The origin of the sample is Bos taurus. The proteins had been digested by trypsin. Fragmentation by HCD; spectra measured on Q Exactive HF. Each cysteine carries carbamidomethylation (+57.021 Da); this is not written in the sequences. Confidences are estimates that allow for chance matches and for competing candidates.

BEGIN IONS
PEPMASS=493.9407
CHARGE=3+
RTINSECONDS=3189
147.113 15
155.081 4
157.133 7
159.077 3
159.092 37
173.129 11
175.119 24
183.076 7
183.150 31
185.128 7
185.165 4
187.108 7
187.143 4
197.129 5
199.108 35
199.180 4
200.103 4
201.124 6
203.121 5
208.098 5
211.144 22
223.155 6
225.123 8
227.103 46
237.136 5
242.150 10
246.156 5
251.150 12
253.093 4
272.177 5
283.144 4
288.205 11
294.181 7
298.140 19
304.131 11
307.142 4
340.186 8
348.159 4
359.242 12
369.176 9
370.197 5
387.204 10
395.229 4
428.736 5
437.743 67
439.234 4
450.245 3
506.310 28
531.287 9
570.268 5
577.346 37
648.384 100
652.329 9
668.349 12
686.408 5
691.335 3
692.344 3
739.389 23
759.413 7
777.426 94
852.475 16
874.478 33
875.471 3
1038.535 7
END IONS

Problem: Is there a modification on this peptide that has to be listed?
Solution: No, nothing to report.

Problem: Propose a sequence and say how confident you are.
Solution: LQSLWLAHNEIR - 99%

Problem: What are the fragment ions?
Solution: 175.119 y1 | 288.205 y2 | 531.287 y4 | 668.349 y5 | 739.389 y6 | 370.197 y6(2+) | 852.475 y7 | 1038.535 y8 | 242.150 b2 | 225.123 b2-NH3 | 159.092 imm W